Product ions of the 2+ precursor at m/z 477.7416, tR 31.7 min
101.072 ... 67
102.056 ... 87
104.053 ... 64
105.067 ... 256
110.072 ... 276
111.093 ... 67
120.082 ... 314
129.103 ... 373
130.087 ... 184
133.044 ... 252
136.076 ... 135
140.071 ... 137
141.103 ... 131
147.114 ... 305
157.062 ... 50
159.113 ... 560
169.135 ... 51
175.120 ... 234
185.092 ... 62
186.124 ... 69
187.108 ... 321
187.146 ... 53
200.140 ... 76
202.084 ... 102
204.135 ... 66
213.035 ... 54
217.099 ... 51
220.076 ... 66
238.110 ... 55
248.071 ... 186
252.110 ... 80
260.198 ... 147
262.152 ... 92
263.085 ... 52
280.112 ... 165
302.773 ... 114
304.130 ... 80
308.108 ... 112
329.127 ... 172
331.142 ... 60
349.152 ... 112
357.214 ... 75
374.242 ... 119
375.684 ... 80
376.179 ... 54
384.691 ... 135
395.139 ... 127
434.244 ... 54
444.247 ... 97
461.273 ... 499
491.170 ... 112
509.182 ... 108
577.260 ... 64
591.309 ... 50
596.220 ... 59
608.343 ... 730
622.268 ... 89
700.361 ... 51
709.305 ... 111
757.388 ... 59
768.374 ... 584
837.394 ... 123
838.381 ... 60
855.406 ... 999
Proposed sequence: VSC(+57.02)FSNIK, very strong
PTMs: carbamidomethylation on C3; Calculated mass: 953.4641 Da; Precursor mass error: +4.8 ppm; Matched intensity: 70%; Backbone bonds with an ion: 7 of 7; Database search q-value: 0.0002; Residues whose order the peaks leave open: none
Explained peaks: immonium F 120.082, y1-18 129.103, y1-17 130.087, immonium C(cam) 133.044, y1 147.114, a2 159.113, b2 187.108, SN internal 202.084, SC(+57.02)-28 internal 220.076, SC(+57.02) internal 248.071, y2 260.198, C(+57.02)F-28 internal 280.112, C(+57.02)F internal 308.108, b3-18 329.127, FSN-18 internal 331.142, FSN internal 349.152, y3-17 357.214, y3 374.242, y6-18(2+) 375.684, y6-17(2+) 376.179, y6(2+) 384.691, SC(+57.02)F internal 395.139, y4-17 444.247, y4 461.273, C(+57.02)FSN internal 509.182, y5 608.343, y6 768.374, y7-18 837.394, y7-17 838.381, y7 855.406

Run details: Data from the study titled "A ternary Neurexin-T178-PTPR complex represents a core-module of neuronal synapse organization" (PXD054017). Species in the dataset: Mus musculus and Rattus norvegicus. Protease used: trypsin. Fragmentation by HCD.